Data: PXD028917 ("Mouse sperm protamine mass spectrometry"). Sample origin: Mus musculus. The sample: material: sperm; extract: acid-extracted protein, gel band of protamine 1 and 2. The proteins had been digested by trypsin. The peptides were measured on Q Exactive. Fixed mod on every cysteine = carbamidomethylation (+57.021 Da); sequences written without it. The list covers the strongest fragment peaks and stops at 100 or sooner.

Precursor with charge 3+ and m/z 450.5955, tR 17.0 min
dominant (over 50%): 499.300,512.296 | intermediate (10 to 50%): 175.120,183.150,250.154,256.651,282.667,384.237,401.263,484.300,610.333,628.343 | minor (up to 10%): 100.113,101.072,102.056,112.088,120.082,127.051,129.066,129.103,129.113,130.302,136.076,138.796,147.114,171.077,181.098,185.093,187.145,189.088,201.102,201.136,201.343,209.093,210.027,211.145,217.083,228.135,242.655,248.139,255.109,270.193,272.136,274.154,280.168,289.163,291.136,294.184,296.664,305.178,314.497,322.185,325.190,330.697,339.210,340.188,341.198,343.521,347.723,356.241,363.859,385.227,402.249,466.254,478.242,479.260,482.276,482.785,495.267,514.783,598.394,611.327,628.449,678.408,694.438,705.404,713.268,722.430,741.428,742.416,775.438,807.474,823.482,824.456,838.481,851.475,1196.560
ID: RINQPIEPLNR - 99%
Modified residues: none; Chemical formula: C58H100N20O17; Error: +5.3 ppm; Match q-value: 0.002; Protein's organism: Mus musculus; Neutral mass: 1348.765 Da; Order taken from the database: R1-I2
Interpreted peaks: 175.120 = y1 | 289.163 = y2 | 402.249 = y3 | 499.300 = y4 | 250.154 = y4²⁺ | 628.343 = y5 | 741.428 = y6 | 838.481 = y7 | 270.193 = b2 | 384.237 = b3 | 512.296 = b4 | 256.651 = b4²⁺ | 305.178 = b5²⁺ | 722.430 = b6 | 851.475 = b7 | 272.136 = y2-NH3 | 482.276 = y4-NH3 | 610.333 = y5-H2O | 495.267 = b4-NH3 | 248.139 = b4-NH3²⁺ | 296.664 = b5-NH3²⁺ | 705.404 = b6-NH3 | 466.254 = b8-NH3²⁺ | 129.113 = a1 | 356.241 = a3 | 484.300 = a4 | 694.438 = a6 | 823.482 = a7 | 183.150 = internal-PI-CO | 211.145 = internal-PI | 228.135 = internal-IN | 325.190 = internal-PLN | 340.188 = internal-PIE | 101.072 = Imm-Q | 102.056 = Imm-E | 112.088 = Imm-R-NH3